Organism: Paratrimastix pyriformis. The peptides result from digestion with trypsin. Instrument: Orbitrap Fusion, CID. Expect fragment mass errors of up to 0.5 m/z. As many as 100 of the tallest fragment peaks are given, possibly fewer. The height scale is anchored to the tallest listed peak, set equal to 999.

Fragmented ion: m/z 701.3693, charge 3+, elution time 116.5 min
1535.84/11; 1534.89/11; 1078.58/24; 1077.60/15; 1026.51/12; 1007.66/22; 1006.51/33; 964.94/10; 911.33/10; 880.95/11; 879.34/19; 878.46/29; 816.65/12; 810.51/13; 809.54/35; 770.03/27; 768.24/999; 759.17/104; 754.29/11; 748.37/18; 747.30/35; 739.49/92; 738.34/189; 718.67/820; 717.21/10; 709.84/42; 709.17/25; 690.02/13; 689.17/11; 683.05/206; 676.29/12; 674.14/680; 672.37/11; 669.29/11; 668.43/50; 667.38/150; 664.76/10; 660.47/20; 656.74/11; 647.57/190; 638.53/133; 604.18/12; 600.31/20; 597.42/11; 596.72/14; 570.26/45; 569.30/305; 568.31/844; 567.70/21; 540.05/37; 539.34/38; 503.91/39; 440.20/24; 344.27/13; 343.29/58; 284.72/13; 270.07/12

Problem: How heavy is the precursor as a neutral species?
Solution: In daltons, 2101.086, from (m/z − 1.00728) × 3.

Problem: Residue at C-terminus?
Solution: Arginine [R].

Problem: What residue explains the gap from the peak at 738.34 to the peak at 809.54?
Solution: Peak-to-peak difference 71.20; matches alanine (A), residue mass 71.04.

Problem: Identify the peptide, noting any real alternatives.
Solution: (tmt)-LEQFMQADTAAVPQPAR
Estimated confidence: 99%
Next best: none

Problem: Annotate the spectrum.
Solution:
568.31  y5
667.38  y6
738.34  y7
809.54  y8
600.31  b3
747.30  b4
878.46  b5
1006.51  b6
503.91  b6(2+)
539.34  b7(2+)
647.57  b9(2+)
683.05  b10(2+)
718.67  b11(2+)
768.24  b12(2+)
1078.58  y11-H2O
638.53  b9-H2O(2+)
674.14  b10-H2O(2+)
759.17  b12-H2O(2+)
569.30  y5 iso1
668.43  y6 iso1
739.49  y7 iso1
748.37  b4 iso1
810.51  y8 iso1
879.34  b5 iso1
1007.66  b6 iso1